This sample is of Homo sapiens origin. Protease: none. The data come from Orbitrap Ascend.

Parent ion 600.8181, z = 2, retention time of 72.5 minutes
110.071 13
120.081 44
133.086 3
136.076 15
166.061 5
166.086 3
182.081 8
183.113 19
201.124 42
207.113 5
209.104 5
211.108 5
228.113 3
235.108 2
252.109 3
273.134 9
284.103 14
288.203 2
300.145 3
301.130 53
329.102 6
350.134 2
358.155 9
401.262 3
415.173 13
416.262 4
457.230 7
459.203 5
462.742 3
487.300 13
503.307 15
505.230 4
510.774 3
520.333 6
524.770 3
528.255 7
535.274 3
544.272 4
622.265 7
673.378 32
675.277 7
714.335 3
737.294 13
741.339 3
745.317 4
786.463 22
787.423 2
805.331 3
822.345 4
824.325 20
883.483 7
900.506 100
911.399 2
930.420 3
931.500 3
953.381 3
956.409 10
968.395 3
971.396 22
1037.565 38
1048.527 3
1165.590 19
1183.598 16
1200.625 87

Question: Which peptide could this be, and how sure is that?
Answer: YHNLWAQRL, secure

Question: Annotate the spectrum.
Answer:
- y2, 288.203
- y3, 416.262
- y4, 487.300
- y5, 673.378
- y6, 786.463
- y7, 900.506
- y8, 1037.565
- b2, 301.130
- b3, 415.173
- b4, 528.255
- b5, 714.335
- b8(2+), 535.274
- y7-NH3, 883.483
- y8-NH3(2+), 510.774
- a2, 273.134
- precursor, 1200.625
- int HN, 252.109
- Imm-H, 110.071
- Imm-Y, 136.076

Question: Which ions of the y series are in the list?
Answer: y2, y3, y4, y5, y6, y7 and y8.

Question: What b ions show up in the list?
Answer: b2, b3, b4, b5 and b8.

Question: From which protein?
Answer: Dual oxidase 1 (DUOX1, Q9NRD9), residues 255 to 263; it is shared, with other genes numbering 1.

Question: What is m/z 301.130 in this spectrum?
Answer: The m/z 301.130 peak is b2, meaning the first 2 residues (YH), charge 1+.